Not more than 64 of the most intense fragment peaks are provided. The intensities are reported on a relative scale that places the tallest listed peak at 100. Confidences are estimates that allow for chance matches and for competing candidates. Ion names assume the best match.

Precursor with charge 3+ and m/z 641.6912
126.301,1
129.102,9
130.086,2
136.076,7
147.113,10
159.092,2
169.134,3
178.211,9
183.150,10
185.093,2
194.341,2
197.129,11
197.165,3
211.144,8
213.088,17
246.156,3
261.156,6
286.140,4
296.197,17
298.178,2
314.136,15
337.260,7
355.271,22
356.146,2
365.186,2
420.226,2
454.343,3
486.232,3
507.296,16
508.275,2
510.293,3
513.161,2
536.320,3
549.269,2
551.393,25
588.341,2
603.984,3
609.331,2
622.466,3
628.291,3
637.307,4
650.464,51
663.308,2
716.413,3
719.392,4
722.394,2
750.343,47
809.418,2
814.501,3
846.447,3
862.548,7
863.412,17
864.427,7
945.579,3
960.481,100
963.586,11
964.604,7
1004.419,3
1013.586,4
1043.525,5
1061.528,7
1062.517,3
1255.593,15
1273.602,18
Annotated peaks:
147.11,y1
420.23,y3
549.27,y4
663.31,y5
750.34,y6
960.48,y8
1061.53,y9
1273.60,y11
637.31,y11++
355.27,b3
551.39,b5
650.46,b6
862.55,b8
963.59,b9
129.10,y1-H2O
130.09,y1-NH3
1043.53,y9-H2O
1255.59,y11-H2O
337.26,b3-H2O
169.13,b3-H2O++
945.58,b9-H2O
622.47,a6
183.15,internal IP-CO
185.09,internal PD-CO
197.13,internal PV
211.14,internal IP
213.09,internal PD
296.20,internal PVV
298.18,internal PLS
314.14,internal PDT
508.28,internal PVVPD
628.29,internal PLSNES
159.09,W immonium
Matches:
1. KLIPVVPDTPLSNESWK, 99%
Calculated mass: 1922.0513 Da
Error: +0.2 ppm
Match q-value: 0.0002
Protein match: Uncharacterized protein LOC113508755 (LOC113508755, A0A7E5X536)
Location: 206-222
Organism: Trichoplusia ni
Precursor neutral mass: 1922.052 Da
Order not shown by the fragments: K1-I3, P4-V5, P7-D8, P10-L11, S15-W16

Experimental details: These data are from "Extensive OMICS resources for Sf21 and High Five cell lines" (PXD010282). Organisms in this study: Spodoptera frugiperda and Trichoplusia ni. The proteins had been digested by trypsin. The software merged each recognised isotope cluster into one peak at charge 1.